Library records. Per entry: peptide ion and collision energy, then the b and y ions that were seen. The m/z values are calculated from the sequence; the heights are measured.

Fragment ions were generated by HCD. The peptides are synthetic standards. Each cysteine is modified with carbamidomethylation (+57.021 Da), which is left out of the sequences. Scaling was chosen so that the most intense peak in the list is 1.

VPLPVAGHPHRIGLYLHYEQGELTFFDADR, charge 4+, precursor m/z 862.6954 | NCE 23
175.12 0.08 = y1
197.13 0.30 = b2
310.21 0.21 = b3
361.18 0.08 = y3
476.21 0.05 = y4
620.02 0.06 = b17^3
623.28 0.10 = y5
674.38 0.03 = b18^3
717.39 0.03 = b19^3
760.08 0.02 = b20^3
770.35 0.10 = y6
779.09 0.03 = b21^3
795.86 0.02 = y13^2
822.10 0.09 = b22^3
859.80 0.08 = b23^3
861.00 0.03 = b16^2
864.39 0.04 = y14^2
871.39 0.18 = y7
893.11 0.03 = y22^3
929.53 0.06 = b17^2
938.80 0.02 = y23^3
942.50 0.03 = b25^3
957.80 0.06 = y24^3
981.48 0.09 = y25^3
984.48 0.14 = y8
1014.51 0.09 = y26^3
1046.86 1.00 = y27^3
1084.55 0.21 = y28^3
1087.51 0.02 = y18^2
1113.52 0.03 = y9
1116.90 0.03 = y29^3
1144.06 0.02 = y19^2
1170.54 0.10 = y10
1232.65 0.04 = b22^2
1298.60 0.06 = y11
1339.16 0.04 = y22^2
1427.64 0.03 = y12
1590.71 0.02 = y13

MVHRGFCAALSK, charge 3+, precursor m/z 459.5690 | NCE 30
147.11 0.22 = y1
231.12 0.07 = b2
234.14 0.31 = y2
325.17 0.01 = y6^2
347.23 0.09 = y3
364.69 0.01 = b6^2
368.18 0.02 = b3
418.27 0.06 = y4
444.70 0.10 = b7^2
480.22 0.22 = b8^2
489.30 0.05 = y5
505.27 0.09 = y9^2
515.74 0.20 = b9^2
572.28 0.02 = b10^2
573.80 1.00 = y10^2
581.30 0.01 = b5
623.33 0.44 = y11^2
649.33 0.04 = y6
728.37 0.02 = b6
853.42 0.03 = y8
888.40 0.01 = b7
959.43 0.01 = b8
1030.47 0.07 = b9

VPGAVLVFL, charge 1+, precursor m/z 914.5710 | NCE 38
132.10 0.01 = y1
197.13 0.05 = b2
254.15 0.10 = b3
279.17 0.05 = y2
325.19 1.00 = b4
424.26 0.17 = b5
537.34 0.09 = b6
590.39 0.01 = y5
636.41 0.01 = b7
815.50 0.01 = y8

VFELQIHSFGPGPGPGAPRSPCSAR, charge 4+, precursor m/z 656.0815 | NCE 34
175.12 0.66 = y1
247.14 0.30 = b2
376.19 0.13 = b3
437.22 0.08 = y13^3
501.25 0.15 = y9^2
578.29 0.29 = y11^2
606.80 0.17 = y12^2
631.30 0.29 = y19^3
655.33 0.28 = y13^2
656.84 1.00 = b12^2
683.84 0.23 = y14^2
705.36 0.17 = b13^2
732.36 0.26 = y15^2
749.38 0.23 = y22^3
760.87 0.45 = y16^2
782.40 0.13 = b15^2
792.39 0.31 = y23^3
792.72 0.23 = b23^3
833.40 0.15 = y7
834.41 0.35 = y17^2
846.43 0.13 = b17^2
877.92 0.58 = y18^2
946.45 0.40 = y19^2

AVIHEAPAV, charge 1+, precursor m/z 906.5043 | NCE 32
171.11 0.03 = b2
284.20 0.03 = b3
286.18 0.11 = y3
357.21 0.07 = y4
421.26 0.51 = b4
550.30 1.00 = b5
621.34 0.88 = b6
623.31 0.19 = y6
718.39 0.03 = b7
736.40 0.03 = y7
789.43 0.05 = b8

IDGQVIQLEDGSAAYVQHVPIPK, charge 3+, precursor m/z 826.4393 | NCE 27
147.11 0.05 = y1
229.12 0.28 = b2
244.17 0.92 = y2
286.14 0.06 = b3
414.20 0.46 = b4
454.30 0.56 = y4
513.27 0.55 = b5
540.81 0.06 = y9^2
553.37 0.11 = y5
576.33 0.03 = y10^2
611.85 0.03 = y11^2
626.35 0.17 = b6
655.37 0.05 = y12^2
683.88 0.13 = y13^2
690.43 0.10 = y6
741.39 0.19 = y14^2
754.41 0.11 = b7
805.91 0.41 = y15^2
818.49 0.15 = y7
862.45 0.55 = y16^2
867.49 0.07 = b8
926.48 0.58 = y17^2
983.03 1.00 = y18^2
1032.56 0.37 = y19^2
1080.62 0.16 = y9
1096.59 0.03 = y20^2
1117.58 0.03 = b21^2
1125.10 0.07 = y21^2
1151.66 0.12 = y10
1182.61 0.08 = y22^2
1222.69 0.08 = y11
1366.75 0.07 = y13
1481.77 0.09 = y14
1610.82 0.07 = y15
1723.90 0.02 = y16

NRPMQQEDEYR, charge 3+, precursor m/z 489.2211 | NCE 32
175.12 0.41 = y1
271.15 0.56 = b2
314.16 0.15 = b5^2
338.18 0.68 = y2
368.20 0.10 = b3
378.18 0.06 = b6^2
467.22 0.44 = y3
499.24 1.00 = b4
582.25 0.90 = y4
627.30 0.59 = b5
711.29 0.78 = y5
755.36 0.14 = b6
839.35 0.38 = y6
967.41 0.04 = y7

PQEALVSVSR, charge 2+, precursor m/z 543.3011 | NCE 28
175.12 0.15 = y1
226.12 0.79 = b2
262.15 0.05 = y2
355.16 0.36 = b3
361.22 0.04 = y3
426.20 0.25 = b4
448.25 0.35 = y4
494.77 0.13 = y9^2
539.28 0.23 = b5
547.32 0.37 = y5
638.35 0.07 = b6
660.40 0.25 = y6
725.38 0.05 = b7
731.44 0.42 = y7
860.48 1.00 = y8
988.54 0.24 = y9

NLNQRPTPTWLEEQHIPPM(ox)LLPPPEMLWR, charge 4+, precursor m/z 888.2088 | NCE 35
175.12 0.82 = y1
228.13 0.32 = b2
361.20 0.19 = y2
464.74 0.35 = y7^2
474.28 0.13 = y3
513.27 0.17 = y8^2
604.81 0.12 = b10^2
605.32 0.16 = y4
615.64 0.14 = b15^3
626.34 0.23 = b5
653.33 0.11 = b16^3
748.39 0.21 = y12^2
790.40 0.35 = b13^2
824.44 0.37 = b7
831.42 0.46 = y6
842.44 0.12 = b21^3
854.43 0.16 = b14^2
922.96 0.91 = b15^2
928.47 0.34 = y7
979.50 1.00 = b16^2
1022.54 0.26 = b9
1025.52 0.94 = y8
1027.53 0.19 = y25^3
1028.02 0.12 = b17^2
1208.62 0.22 = b10
1321.70 0.14 = b11
1579.79 0.18 = b13
1707.84 0.39 = b14
1844.90 0.18 = b15
1957.99 0.39 = b16